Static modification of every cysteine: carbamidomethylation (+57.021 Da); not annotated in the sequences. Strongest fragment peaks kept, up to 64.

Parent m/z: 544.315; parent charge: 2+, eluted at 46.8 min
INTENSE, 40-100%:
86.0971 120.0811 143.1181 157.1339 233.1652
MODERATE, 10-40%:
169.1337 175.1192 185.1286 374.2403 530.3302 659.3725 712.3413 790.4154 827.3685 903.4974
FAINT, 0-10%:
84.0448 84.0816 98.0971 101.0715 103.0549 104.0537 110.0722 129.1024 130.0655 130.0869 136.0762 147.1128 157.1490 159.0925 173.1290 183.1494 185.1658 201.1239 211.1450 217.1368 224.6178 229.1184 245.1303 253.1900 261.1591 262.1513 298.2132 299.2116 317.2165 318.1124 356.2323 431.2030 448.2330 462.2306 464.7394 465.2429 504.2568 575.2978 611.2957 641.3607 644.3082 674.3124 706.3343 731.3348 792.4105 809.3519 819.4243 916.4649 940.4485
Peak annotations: immonium E-H2O = 84.0448, immonium K-NH3 = 84.0816, immonium L/I = 86.0971, immonium M = 104.0537, y1-H2O = 129.1024, y1-NH3 = 130.0869, y1 = 147.1128, a2 = 157.1339, b2 = 185.1286, b3 = 298.2132, y3 = 317.2165, int MEG = 318.1124, y4-H2O = 356.2323, y4 = 374.2403, y6 = 530.3302, y7-H2O = 641.3607, y7 = 659.3725, y8 = 790.4154, y9 = 903.4974
Top candidate: ALLMEGVGGIK 99%
Modified residues: none | Chemical formula: C48H86N12O14S | Calculated monoisotopic mass: 1086.6107 Da | Backbone bonds with an ion: 7 of 10 | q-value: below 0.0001 | Source protein: D-alanyl-D-alanine carboxypeptidase (OGH68_15375, A0ABY6I9R8) | Protein positions: 637-647 | Measured neutral mass: 1086.615 Da
Likely also present: FLDTYWSR/2 at m/z 544.27, with y1 = 175.1192, b2 = 261.1591, y2 = 262.1513, y3 = 448.2330, y4 = 611.2957, y5 = 712.3413, y6 = 827.3685, y7 = 940.4485

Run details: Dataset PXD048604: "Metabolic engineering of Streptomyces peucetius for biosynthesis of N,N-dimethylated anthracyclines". This one is from Streptomyces peucetius subsp. caesius. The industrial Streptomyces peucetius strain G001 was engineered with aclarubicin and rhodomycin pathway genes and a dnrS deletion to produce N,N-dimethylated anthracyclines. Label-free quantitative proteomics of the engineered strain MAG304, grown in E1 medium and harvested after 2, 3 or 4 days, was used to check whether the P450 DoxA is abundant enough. Digestion was done with trypsin. Precursors were fragmented using HCD; instrument: Q Exactive HF.